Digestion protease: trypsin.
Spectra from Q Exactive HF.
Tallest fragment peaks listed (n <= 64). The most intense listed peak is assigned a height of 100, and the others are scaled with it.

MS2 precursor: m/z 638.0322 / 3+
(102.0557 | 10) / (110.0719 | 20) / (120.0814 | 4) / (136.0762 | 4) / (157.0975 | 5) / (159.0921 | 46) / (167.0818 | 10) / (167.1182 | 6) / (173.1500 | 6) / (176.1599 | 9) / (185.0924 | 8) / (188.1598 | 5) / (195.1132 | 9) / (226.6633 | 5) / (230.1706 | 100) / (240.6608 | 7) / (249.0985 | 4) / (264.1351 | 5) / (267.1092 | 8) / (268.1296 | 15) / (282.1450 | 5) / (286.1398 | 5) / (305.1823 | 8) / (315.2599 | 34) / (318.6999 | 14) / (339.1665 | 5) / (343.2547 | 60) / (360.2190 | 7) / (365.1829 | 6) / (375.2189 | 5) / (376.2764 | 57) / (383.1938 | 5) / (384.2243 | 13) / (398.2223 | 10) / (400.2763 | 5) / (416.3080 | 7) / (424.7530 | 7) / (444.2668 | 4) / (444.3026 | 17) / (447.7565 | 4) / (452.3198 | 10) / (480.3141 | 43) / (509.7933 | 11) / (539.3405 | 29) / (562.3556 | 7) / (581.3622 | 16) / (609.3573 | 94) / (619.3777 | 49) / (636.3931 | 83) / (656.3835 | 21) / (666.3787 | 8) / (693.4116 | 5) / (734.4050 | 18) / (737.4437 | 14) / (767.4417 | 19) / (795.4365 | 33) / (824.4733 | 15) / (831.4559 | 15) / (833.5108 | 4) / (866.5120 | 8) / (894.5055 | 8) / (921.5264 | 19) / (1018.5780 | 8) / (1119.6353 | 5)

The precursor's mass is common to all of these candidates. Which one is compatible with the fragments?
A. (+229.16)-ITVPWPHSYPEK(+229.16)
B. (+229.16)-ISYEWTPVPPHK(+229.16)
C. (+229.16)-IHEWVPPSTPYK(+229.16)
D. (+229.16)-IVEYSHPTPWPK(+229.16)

C fits best. b and y ions matched: 3 for A, 2 for B, 18 for C and 2 for D.

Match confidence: 99%
What each peak is: 230.1706 intact tag, 609.3573 b3, 636.3931 y3, 343.2547 b1, 376.2764 y1, 159.0921 W immonium, 480.3141 b2, 315.2599 a1, 795.4365 b4, 539.3405 y2, 110.0719 H immonium, 767.4417 a4, 921.5264 y6, 581.3622 a3, 268.1296 PST-H2O internal, 824.4733 y5, 318.6999 y3 2+, 737.4437 y4, 509.7933 y7 2+, 167.0818 PS-H2O internal, 452.3198 a2, 102.0557 E immonium, 398.2223 b4 2+, 195.1132 PP internal, 185.0924 PS internal, 305.1823 b3 2+, 866.5120 a5, 1018.5780 y7, 267.1092 HE internal, 894.5055 b5, 360.2190 y4-H2O 2+, 240.6608 b2 2+, 167.1182 PP-CO internal, 264.1351 PPS-H2O internal, 282.1450 PPS internal, 157.0975 PS-CO internal, 286.1398 PST internal, 383.1938 PPST internal, 447.7565 b5 2+, 249.0985 HE-H2O internal, 136.0762 Y immonium